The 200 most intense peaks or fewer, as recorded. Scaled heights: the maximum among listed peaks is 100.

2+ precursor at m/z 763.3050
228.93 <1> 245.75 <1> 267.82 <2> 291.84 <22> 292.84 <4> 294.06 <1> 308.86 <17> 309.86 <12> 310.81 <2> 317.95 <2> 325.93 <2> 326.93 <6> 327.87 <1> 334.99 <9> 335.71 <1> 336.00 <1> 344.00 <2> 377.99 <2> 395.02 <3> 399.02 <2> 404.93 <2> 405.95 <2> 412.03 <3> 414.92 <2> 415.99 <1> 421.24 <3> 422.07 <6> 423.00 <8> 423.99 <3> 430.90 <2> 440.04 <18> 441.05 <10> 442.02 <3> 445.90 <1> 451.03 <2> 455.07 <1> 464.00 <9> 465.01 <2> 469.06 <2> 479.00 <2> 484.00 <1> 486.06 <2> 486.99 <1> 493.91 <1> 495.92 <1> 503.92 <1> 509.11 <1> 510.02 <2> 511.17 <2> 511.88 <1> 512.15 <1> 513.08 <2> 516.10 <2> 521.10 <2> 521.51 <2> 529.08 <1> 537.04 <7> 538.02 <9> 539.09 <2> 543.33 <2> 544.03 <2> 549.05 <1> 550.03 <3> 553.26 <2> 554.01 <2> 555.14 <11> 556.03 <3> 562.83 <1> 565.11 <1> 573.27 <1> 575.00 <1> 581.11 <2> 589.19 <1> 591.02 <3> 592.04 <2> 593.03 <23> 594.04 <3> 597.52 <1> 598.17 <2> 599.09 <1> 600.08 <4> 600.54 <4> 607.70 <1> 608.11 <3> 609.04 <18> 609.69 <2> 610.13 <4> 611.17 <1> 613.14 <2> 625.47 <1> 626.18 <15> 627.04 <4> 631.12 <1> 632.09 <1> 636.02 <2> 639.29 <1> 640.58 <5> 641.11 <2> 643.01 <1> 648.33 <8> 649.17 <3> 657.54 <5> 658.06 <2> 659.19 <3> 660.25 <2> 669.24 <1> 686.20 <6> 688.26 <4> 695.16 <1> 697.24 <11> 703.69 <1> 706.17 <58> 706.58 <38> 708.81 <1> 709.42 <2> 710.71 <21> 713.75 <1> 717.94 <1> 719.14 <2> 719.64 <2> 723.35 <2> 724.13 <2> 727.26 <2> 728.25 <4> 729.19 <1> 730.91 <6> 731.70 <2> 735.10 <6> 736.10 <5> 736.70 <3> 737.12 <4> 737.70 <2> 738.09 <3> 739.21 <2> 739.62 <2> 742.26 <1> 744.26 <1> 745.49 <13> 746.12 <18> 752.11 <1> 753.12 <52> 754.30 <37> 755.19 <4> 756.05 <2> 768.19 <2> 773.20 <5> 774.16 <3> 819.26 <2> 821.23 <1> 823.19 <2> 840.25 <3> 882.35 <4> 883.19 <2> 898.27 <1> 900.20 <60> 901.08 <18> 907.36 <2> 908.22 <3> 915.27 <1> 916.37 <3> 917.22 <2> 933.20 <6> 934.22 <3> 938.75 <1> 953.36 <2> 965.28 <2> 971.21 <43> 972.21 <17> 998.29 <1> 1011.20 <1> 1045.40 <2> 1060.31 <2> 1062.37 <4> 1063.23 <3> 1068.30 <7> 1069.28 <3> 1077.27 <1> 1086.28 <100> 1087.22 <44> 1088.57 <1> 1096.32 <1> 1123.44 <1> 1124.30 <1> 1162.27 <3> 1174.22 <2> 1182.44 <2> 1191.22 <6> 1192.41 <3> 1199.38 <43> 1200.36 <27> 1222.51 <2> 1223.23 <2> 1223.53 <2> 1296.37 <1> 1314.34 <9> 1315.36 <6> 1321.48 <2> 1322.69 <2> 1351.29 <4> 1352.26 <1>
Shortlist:
1. NPDIDAFC[Carbamidomethyl]EEC[Carbamidomethyl]R (99%)
Error: -1.2 ppm; Share of listed intensity explained: 60%; Bond coverage: 11 of 11; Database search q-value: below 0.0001; Neutral mass: 1524.595 Da; Order not fixed by the main ion series: none
Peak labels: 334.99 y2, 464.00 y3, 593.03 y4, 753.12 y5, 900.20 y6, 971.21 y7, 1086.28 y8, 1199.38 y9, 600.08 y9^2, 1314.34 y10, 706.17 y11^2, 326.93 b3, 440.04 b4, 555.14 b5, 626.18 b6, 773.20 b7, 933.20 b8, 1062.37 b9, 1351.29 b11, 735.10 y5-H2O, 1068.30 y8-H2O, 697.24 y11-H2O^2, 308.86 b3-H2O, 422.07 b4-H2O, 423.00 b4-NH3, 537.04 b5-H2O, 538.02 b5-NH3, 608.11 b6-H2O, 609.04 b6-NH3, 412.03 a4, 423.99 b4-NH3 13C, 465.01 y3 13C, 539.09 b5-NH3 13C, 556.03 b5 13C, 594.04 y4 13C, 627.04 b6 13C, 774.16 b7 13C, 901.08 y6 13C, 934.22 b8 13C, 972.21 y7 13C, 1063.23 b9 13C, 1087.22 y8 13C, 1200.36 y9 13C, 1315.36 y10 13C, 1352.26 b11 13C

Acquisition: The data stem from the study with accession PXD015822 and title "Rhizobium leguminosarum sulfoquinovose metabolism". The sample was taken from Rhizobium cf. leguminosarum. The sample: material: whole cell lysate; treatment: sulfoquinovose. The sample was digested using trypsin. For these measurements the instrument was LTQ Orbitrap Elite and fragmentation was done by CID. Fragment tolerance: 0.5 m/z.